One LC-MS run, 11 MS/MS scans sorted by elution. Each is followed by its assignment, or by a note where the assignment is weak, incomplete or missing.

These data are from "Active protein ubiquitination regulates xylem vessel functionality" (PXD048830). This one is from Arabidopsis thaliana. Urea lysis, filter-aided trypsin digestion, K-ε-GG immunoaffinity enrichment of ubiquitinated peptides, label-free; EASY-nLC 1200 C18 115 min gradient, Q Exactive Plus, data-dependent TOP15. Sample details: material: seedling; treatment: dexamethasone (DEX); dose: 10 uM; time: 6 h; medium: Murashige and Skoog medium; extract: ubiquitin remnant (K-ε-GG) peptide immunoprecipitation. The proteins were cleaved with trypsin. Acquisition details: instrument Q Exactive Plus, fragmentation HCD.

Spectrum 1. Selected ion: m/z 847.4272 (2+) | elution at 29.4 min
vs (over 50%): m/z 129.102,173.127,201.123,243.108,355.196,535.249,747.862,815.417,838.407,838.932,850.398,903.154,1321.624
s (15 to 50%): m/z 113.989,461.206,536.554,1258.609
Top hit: K[+114.0429]KPETAAETSTSEAK at M+2
Conf.: possible
Alternatives: KK[+114.0429]PETAAETSTSEAK at M+2 (unlikely)
Same sequence; the site is what is uncertain.
Neutral mass: 1692.840 Da (M+2 peak)
Marked peaks, assuming the first: y1-18 = 129.102, y13 = 1321.624, y2-17 = 201.123, b11 = 1258.609

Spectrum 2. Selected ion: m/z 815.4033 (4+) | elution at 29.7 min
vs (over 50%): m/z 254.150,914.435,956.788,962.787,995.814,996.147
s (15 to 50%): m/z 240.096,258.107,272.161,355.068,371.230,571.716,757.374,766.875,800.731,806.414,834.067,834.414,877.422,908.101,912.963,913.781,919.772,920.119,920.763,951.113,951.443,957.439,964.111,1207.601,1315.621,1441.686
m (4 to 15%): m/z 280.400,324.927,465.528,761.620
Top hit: ASIVEQESSGSK[+114.0429]DTGPKPTEQEEQEPVKK at M+2
Conf.: possible
Alternatives: ASIVEQESSGSKDTGPK[+114.0429]PTEQEEQEPVKK at M+2 (unlikely)
Same sequence; the site is what is uncertain.
Neutral mass: 3257.584 Da (M+2 peak)
Marked peaks, assuming the first: y26(3+)+i = 996.147, b3-18 = 254.150, y25(3+) = 962.787, y26(3+) = 995.814, b3 = 272.161, y22(3+) = 834.067, b4 = 371.230, y16(2+) = 912.963, y24(3+) = 919.772, b7 = 757.374

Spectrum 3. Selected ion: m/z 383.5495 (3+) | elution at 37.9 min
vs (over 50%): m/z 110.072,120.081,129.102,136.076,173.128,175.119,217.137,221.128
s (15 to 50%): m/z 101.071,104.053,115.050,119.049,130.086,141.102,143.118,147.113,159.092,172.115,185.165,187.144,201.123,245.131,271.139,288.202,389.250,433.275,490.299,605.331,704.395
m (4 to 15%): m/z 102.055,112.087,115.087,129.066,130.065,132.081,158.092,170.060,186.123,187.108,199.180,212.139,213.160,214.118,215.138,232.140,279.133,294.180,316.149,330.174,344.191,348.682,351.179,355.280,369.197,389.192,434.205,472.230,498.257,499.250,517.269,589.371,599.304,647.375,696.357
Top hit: MLSLDVTK[+114.0429]K
Conf.: confident
Modifications: a diglycine remnant of ubiquitin on K8; Error: -0.4 ppm; Matched intensity: 25%; Neutral mass: 1147.627 Da
Marked peaks: a2 = 217.137, y1-18 = 129.102, imm(M) = 104.053, y1 = 147.113, y5 = 704.395, y3 = 490.299, y1-17 = 130.086, b2 = 245.131, y2 = 389.250, y4 = 589.371, int(SLD) = 316.149, y5-17(2+) = 344.191

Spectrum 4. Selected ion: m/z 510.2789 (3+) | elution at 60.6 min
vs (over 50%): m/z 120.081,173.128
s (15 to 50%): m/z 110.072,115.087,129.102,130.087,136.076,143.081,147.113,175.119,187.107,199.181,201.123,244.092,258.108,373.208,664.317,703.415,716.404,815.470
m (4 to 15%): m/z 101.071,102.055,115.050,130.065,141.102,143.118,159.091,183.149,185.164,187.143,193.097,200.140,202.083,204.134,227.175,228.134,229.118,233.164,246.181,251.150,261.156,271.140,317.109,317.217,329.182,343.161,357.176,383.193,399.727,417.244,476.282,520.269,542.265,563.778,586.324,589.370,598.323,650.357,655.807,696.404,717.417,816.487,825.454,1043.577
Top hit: AADVGADLVGK[+114.0429]IER at M+1
Conf.: confident
Modifications: a diglycine remnant of ubiquitin on K11; Matched intensity: 20%; Neutral mass: 1527.815 Da (M+1 peak)
Marked peaks: y5 = 716.404, b3 = 258.108, a2 = 115.087, b2 = 143.081, y6 = 815.470, y1 = 175.119, b4 = 357.176, y6-17(2+) = 399.727, y8 = 1043.577, a4 = 329.182, imm(E) = 102.055, y10(2+) = 586.324, y3 = 417.244

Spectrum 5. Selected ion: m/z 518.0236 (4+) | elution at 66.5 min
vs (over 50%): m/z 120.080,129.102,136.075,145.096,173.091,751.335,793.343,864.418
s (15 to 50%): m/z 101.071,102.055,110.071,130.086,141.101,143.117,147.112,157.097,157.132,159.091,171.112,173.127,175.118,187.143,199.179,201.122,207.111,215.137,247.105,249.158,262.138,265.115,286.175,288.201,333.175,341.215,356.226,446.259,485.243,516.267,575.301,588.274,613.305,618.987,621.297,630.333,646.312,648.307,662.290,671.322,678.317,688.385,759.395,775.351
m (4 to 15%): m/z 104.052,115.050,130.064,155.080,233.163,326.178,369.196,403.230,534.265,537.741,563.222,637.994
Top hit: VGPENHVYELK[+114.0429]LELADK at M+1
Conf.: probable
Modifications: a diglycine remnant of ubiquitin on K11; Matched intensity: 26%; Neutral mass: 2068.065 Da (M+1 peak)
Marked peaks: imm(Y) = 136.075, a2 = 129.102, y1 = 147.112, imm(H) = 110.071, y6 = 688.385, y4 = 446.259, y5 = 575.301, b2 = 157.097, y1-17 = 130.086, imm(E) = 102.055, y2 = 262.138, y3 = 333.175, y15(3+) = 637.994

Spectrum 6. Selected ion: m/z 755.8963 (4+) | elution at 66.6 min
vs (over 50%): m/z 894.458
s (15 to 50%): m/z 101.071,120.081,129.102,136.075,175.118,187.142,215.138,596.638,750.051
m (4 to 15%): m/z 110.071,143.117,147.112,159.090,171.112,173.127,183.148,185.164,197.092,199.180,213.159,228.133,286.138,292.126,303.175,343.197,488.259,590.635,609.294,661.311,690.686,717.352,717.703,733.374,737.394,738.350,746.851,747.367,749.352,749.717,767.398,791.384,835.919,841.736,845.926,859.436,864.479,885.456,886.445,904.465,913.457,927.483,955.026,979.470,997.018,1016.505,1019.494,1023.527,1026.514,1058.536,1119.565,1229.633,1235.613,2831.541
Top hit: VLTNYEAIASGLPGTSSQIEK[+114.0429]PKSETGK at M+1
Conf.: possible
Alternatives: VLTNYEAIASGLPGTSSQIEKPK[+114.0429]SETGK at M+1 (possible)
Same sequence; the site is what is uncertain.
Neutral mass: 3019.556 Da (M+1 peak)
Marked peaks, assuming the first: y16(2+) = 894.458, y16(3+) = 596.638, imm(Y) = 136.075, y1-18 = 129.102, imm(Q) = 101.071, a2 = 185.164, y16-18(2+) = 885.456, b8 = 904.465, y1 = 147.112, b2 = 213.159, b8-18 = 886.445, b7 = 791.384, b11 = 1119.565, y15(2+) = 845.926, y20(2+) = 1058.536, y22(3+) = 767.398, int(AIAS) = 343.197

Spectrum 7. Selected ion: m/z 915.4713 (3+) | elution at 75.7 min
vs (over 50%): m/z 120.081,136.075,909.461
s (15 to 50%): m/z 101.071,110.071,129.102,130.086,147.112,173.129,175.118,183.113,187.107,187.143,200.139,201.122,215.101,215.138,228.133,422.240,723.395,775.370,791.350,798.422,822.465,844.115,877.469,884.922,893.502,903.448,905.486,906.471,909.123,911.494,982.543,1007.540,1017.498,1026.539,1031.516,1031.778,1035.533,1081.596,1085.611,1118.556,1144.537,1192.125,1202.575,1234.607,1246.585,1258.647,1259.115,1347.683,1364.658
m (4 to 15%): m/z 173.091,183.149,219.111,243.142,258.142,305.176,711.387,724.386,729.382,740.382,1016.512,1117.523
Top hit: QVIVDHALSN[+0.9840]GETEK[+114.0429]NAVTSIFQK at M+1
Conf.: likely
Alternatives: QVIVDHALSNGETEK[+114.0429]NAVTSIFQK at M+2 (unlikely)
The extra dalton could be deamidation or an isotope peak.
Neutral mass: 2743.392 Da (M+1 peak)
Marked peaks, assuming the first: prec-17(3+) = 909.461, imm(F) = 120.081, y1-18 = 129.102, a2 = 200.139, y1 = 147.112, prec-18(3+) = 909.123, imm(H) = 110.071, y9 = 1007.540, y7 = 822.465, y6 = 723.395, y3 = 422.240, b2 = 228.133, a1 = 101.071, y18-18(2+) = 1017.498, b12-18 = 1246.585, y1-17 = 130.086, y22(2+) = 1258.647, y8 = 893.502, b11-17 = 1118.556, y12(2+) = 740.382, y2-17 = 258.142

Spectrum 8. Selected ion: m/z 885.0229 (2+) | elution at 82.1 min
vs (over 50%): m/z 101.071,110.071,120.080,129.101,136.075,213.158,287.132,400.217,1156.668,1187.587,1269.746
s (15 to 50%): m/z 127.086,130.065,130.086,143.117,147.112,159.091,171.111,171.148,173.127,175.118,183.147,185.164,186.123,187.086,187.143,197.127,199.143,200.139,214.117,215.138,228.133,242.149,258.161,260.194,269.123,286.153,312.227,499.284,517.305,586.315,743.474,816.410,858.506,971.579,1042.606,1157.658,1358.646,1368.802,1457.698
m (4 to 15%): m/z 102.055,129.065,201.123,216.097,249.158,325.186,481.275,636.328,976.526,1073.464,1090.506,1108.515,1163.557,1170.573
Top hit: ASQLVLNAIDILK[+114.0429]QK at M+1
Conf.: possible
Alternatives: ASQLVLNAIDLLK[+114.0429]QK at M+1 (possible)
The I/L forms fit the peaks equally well.
Neutral mass: 1768.031 Da (M+1 peak)
Marked peaks, assuming the first: y10 = 1269.746, y1-18 = 129.101, b4 = 400.217, imm(Q) = 101.071, b3 = 287.132, y9 = 1156.668, y1 = 147.112, y6 = 858.506, b5 = 499.284, b3-18 = 269.123, y7 = 971.579, y11 = 1368.802, y8 = 1042.606, y3 = 517.305, y1-17 = 130.086, y5 = 743.474, b5-18 = 481.275

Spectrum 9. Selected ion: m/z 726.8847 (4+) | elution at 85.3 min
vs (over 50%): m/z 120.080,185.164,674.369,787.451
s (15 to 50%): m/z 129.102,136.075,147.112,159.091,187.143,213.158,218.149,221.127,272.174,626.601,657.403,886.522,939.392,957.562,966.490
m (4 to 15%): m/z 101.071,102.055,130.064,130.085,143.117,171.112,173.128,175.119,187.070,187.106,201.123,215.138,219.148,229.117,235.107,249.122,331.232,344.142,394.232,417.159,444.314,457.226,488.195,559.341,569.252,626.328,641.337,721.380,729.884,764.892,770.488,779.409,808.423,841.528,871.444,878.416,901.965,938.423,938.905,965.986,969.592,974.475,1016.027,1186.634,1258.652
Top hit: IVTDEK[+114.0429]ATTLTTASVDDAAVIDDLIAK at M+1
Conf.: confident
Modifications: a diglycine remnant of ubiquitin on K6; Matched intensity: 56%; Neutral mass: 2903.510 Da (M+1 peak)
Marked peaks: y7 = 787.451, a2 = 185.164, y6 = 674.369, y8 = 886.522, b2 = 213.158, y9 = 957.562, y1-18 = 129.102, y2 = 218.149, y1 = 147.112, int(TL-28) = 187.143, int(IDDL) = 457.226, int(IDD) = 344.142, y5 = 559.341, int(TL) = 215.138, y2-17 = 201.123, int(AV-28) = 143.117, imm(E) = 102.055, y3 = 331.232, b13-18(2+) = 721.380, int(DA) = 187.070, b14-18(2+) = 764.892, int(SVDD) = 417.159, y12 = 1258.652, int(AV) = 171.112, y7(2+) = 394.232, b10 = 1186.634, y4 = 444.314, b7 = 871.444, int(ID) = 229.117, int(SV) = 187.106, y1-17 = 130.085

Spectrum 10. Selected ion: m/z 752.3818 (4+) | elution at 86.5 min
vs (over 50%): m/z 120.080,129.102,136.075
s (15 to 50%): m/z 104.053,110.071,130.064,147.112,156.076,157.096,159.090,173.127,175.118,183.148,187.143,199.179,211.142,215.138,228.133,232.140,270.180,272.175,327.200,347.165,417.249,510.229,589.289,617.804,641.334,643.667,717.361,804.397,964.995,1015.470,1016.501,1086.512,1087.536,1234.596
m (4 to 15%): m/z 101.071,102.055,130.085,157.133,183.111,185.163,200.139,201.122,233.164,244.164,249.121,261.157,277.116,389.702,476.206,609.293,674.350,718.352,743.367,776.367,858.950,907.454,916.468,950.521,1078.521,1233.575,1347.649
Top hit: EFLK[+114.0429]EVSMPN[+0.9840]GLLPLKDIEEVGYDR
Conf.: likely
Neutral mass: 3005.498 Da
Marked peaks: imm(F) = 120.080, imm(Y) = 136.075, y12(2+) = 717.361, y1 = 175.118, y17(2+) = 964.995, y17(3+) = 643.667, imm(M) = 104.053, y4 = 510.229, a1 = 102.055, a2 = 249.121, y15(2+) = 858.950, b8 = 1078.521, y16(2+) = 916.468, b5-18 = 743.367, y5 = 609.293, y16-18(2+) = 907.454, b2 = 277.116

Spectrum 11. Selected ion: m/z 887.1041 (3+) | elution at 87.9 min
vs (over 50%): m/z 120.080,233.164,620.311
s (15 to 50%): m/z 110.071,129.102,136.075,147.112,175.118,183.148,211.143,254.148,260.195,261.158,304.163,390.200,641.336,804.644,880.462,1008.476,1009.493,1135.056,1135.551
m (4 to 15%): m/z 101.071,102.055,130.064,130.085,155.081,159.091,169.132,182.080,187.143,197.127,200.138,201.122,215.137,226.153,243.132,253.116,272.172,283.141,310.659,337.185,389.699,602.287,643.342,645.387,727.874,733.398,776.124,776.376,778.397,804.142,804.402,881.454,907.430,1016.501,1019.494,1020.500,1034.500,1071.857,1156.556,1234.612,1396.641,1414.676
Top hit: FLEPGVPDFK[+114.0429]GSNFEFIPFGSGR at M+1
Conf.: probable
Modifications: a diglycine remnant of ubiquitin on K10; Matched intensity: 57%; Neutral mass: 2658.290 Da (M+1 peak)
Marked peaks: y6 = 620.311, imm(F) = 120.080, a2 = 233.164, b2 = 261.158, y20(2+)+i = 1135.551, y17(2+) = 1008.476, int(IP) = 211.143, y9 = 1009.493, int(IP-28) = 183.148, b3 = 390.200, y20(2+) = 1135.056, y1 = 175.118, int(PGV) = 254.148, y8 = 880.462, int(PG) = 155.081, int(PDFK[+114.0429]) = 602.287, b6 = 643.342, y6(2+) = 310.659, y7 = 733.398, int(VP) = 197.127, imm(E) = 102.055, y13 = 1414.676, int(LE-28) = 215.137, int(LE) = 243.132, int(VP-28) = 169.132